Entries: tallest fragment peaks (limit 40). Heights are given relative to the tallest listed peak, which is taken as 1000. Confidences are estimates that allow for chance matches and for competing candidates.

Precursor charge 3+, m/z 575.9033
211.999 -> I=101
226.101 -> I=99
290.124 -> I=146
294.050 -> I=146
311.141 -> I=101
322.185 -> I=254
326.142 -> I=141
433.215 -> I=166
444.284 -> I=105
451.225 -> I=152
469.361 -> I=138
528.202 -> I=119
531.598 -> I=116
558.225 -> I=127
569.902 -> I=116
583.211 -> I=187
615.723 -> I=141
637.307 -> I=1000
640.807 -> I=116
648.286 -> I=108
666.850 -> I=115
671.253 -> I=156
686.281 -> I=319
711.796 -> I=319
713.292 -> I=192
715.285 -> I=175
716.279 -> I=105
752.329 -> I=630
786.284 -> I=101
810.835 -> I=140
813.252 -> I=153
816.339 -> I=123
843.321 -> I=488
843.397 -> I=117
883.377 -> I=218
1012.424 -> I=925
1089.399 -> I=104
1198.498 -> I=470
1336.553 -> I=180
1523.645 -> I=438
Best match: SDTSHWEMDWEFR
Match confidence: 99%
Modified residues: none
Molecular formula: C76H100N20O25S
Calculated monoisotopic mass: 1724.6889 Da
Precursor mass error: -0.5 ppm
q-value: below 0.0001
Precursor neutral mass: 1724.688 Da
Residues the ladder does not order: S1-D2, S4-H5, F12-R13
Peak annotations: 322.185 = y2 | 326.142 = internal-TSH | 433.215 = y3-H2O | 451.225 = y3 | 528.202 = b5 | 569.902 = precursor-H2O^3 | 637.307 = y4 | 711.796 = y10^2 | 752.329 = y5 | 810.835 = y12-H2O^2 | 843.321 = b7 | 883.377 = y6 | 1012.424 = y7 | 1089.399 = b9 | 1198.498 = y8 | 1523.645 = y11

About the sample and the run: The proteins had been digested by trypsin. Data were collected on timsTOF Pro.